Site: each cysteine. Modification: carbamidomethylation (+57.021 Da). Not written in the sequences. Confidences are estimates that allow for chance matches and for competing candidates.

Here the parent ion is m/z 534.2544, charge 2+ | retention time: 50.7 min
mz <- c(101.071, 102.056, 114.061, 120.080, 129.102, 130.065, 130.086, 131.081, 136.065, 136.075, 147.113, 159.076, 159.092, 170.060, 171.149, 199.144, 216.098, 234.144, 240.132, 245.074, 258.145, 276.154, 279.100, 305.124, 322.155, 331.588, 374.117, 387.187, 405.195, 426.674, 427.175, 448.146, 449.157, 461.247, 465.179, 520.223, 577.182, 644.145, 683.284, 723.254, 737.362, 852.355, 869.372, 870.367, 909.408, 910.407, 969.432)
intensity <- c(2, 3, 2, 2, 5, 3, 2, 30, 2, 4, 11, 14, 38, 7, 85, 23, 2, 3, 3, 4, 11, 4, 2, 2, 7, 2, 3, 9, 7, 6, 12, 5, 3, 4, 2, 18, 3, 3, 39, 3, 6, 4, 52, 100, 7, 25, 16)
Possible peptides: {"VVWYDEEK": "99%"}
Monoisotopic mass: 1066.4971 Da | Error: -2.7 ppm | From protein: GH13165p (Rsph4a, Q9W1D3) | Taxon: Drosophila melanogaster | Precursor neutral mass: 1066.494 Da | Residues the ladder does not order: none
Annotated peaks:
102.056 E immonium
129.102 y1-H2O
130.086 y1-NH3
136.075 Y immonium
147.113 y1
159.092 W immonium
171.149 a2
199.144 b2
245.074 DE internal
258.145 y2-H2O
276.154 y2
374.117 DEE internal
387.187 y3-H2O
405.195 y3
426.674 y6-NH3^2
520.223 y4
683.284 y5
852.355 y6-NH3
869.372 y6
Looks chimeric with: SAGDFEWQK, 2+, precursor 534.24. Ions: b2 159.076, b3 216.098, y3 461.247, y5 737.362, y7 909.408

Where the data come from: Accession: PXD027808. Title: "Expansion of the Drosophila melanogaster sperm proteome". Species of origin: Drosophila melanogaster. Sample conditions: strain: w1118; material: sperm from seminal vesicles; time: 7 days old; medium: cornmeal medium. Protease for the digest: trypsin. The mass spectrometer used for acquisition was Q Exactive.